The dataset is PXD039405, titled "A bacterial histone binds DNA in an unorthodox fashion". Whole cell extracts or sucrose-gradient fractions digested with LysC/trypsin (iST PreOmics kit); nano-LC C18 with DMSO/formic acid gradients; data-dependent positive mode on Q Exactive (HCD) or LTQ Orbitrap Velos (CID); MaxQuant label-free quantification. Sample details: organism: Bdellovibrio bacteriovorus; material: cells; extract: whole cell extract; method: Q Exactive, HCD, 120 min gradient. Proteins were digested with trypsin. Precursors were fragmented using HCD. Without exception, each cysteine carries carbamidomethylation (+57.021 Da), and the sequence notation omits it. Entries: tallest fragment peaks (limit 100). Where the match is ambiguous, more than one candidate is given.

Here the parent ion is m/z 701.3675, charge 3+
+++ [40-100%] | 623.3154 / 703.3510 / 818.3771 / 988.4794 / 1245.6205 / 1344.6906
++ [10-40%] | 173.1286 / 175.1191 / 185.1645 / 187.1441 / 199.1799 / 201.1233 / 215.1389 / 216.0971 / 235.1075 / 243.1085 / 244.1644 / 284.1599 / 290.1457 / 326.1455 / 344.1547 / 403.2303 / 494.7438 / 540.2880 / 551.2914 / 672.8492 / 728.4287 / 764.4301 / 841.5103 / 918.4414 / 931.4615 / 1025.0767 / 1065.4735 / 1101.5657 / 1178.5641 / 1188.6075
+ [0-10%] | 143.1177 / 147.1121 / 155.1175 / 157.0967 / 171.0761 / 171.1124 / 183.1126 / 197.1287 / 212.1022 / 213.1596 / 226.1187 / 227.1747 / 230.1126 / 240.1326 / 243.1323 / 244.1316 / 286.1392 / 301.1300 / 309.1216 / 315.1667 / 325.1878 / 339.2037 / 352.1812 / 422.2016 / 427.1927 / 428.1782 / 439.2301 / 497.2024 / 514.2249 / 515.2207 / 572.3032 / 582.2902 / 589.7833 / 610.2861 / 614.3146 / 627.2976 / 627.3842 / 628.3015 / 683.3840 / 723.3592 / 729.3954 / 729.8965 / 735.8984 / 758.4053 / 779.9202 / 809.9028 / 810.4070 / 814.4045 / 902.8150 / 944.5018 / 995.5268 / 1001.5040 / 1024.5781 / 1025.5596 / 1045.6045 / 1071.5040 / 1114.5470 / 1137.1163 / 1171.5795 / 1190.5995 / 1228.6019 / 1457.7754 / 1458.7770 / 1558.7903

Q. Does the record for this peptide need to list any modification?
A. Nope.

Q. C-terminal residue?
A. R (arginine).

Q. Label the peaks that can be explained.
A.
- int LG-CO, 143.12
- int VG, 157.10
- int LG, 171.11
- a2+, 173.13
- y1+, 175.12
- b2-H2O+, 183.11
- int IV-CO, 185.16
- int TI-CO, 187.14
- int TI-H2O, 197.13
- b2+, 201.12
- int QT-H2O, 212.10
- int IV, 213.16
- int TI, 215.14
- int TN, 216.10
- int VGS-H2O, 226.12
- int QT, 230.11
- int NQ, 243.11
- int VGS, 244.13
- b3-H2O+, 284.16
- int GLD, 286.14
- y2+, 290.15
- int YH, 301.13
- int GSLG, 315.17
- int TNQ-H2O, 326.15
- int TNQ, 344.15
- y5++, 352.18
- y3+, 403.23
- y8++, 494.74
- y4+, 540.29
- y9++, 551.29
- y11-H2O++, 614.31
- y11++, 623.32
- b6-NH3+, 628.30
- y12++, 672.85
- y5+, 703.35
- y13++, 729.40
- b7+, 758.41
- y14++, 779.92
- y6+, 818.38
- y7+, 931.46
- y8+, 988.48
- y9+, 1101.57
- y10-NH3+, 1171.58
- y10+, 1188.61
- y11-NH3+, 1228.60
- y11+, 1245.62
- y12+, 1344.69
- y13+, 1457.78
- y13+ isotope, 1458.78

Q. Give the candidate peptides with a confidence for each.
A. ISTNQTIVGSLGLDYHLDR
Assignment confidence: confident

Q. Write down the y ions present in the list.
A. y1, y2, y3, y4, y5, y6, y7, y8, y9, y10, y11, y12, y13 and y14.